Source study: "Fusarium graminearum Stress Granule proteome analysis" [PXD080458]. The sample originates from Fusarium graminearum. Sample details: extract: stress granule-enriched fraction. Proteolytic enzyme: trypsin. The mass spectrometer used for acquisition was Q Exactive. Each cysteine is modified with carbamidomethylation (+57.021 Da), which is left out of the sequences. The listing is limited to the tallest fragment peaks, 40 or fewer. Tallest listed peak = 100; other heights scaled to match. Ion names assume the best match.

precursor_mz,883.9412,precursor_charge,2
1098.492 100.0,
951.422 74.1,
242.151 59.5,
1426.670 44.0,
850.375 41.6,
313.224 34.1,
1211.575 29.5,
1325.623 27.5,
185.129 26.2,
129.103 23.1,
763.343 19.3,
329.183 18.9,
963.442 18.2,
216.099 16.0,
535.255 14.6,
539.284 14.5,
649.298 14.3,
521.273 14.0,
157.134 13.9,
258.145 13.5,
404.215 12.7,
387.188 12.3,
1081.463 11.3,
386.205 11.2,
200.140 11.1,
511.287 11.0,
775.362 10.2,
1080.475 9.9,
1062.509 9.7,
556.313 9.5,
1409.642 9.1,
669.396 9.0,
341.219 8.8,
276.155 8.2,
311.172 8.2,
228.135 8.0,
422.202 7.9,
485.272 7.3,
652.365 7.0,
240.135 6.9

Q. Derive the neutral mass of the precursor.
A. 1765.868 Da. Working: subtract the proton mass 1.00728 from the m/z, then multiply by 2.

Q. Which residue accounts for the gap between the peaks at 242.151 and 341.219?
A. Spacing 99.068 -> valine (V), residue mass 99.068.

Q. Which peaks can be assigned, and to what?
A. 1098.492 -> y9, 951.422 -> y8, 242.151 -> b3, 1426.670 -> y12, 850.375 -> y7, 313.224 -> a4, 1211.575 -> y10, 1325.623 -> y11, 185.129 -> b2, 129.103 -> y1-H2O, 763.343 -> y6, 329.183 -> int TNL, 216.099 -> int TN, 535.255 -> y4, 539.284 -> b6-NH3, 649.298 -> y5, 157.134 -> a2, 258.145 -> y2-H2O, 404.215 -> y3, 387.188 -> y3-NH3, 1081.463 -> y9-NH3, 386.205 -> y3-H2O, 200.140 -> int NL-CO, 1080.475 -> y9-H2O, 556.313 -> b6, 1409.642 -> y12-NH3, 669.396 -> b7, 341.219 -> b4, 276.155 -> y2, 311.172 -> int TNL-H2O, 228.135 -> int NL, 652.365 -> b7-NH3

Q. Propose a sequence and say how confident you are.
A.
1. LAGVTNLFTSNNMQEK (99%)

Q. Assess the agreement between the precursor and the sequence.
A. +0.5 ppm, based on a calculated m/z of 883.9407.

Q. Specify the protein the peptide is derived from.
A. Protein-lysine N-methyltransferase EFM5 (EFM5, A0A9N8RAT5, Gibberella zeae), residues 211 to 226.

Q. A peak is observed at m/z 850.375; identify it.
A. The peak at m/z 850.375 belongs to y7, i.e. the last 7 residues (SNNMQEK), charge 1+.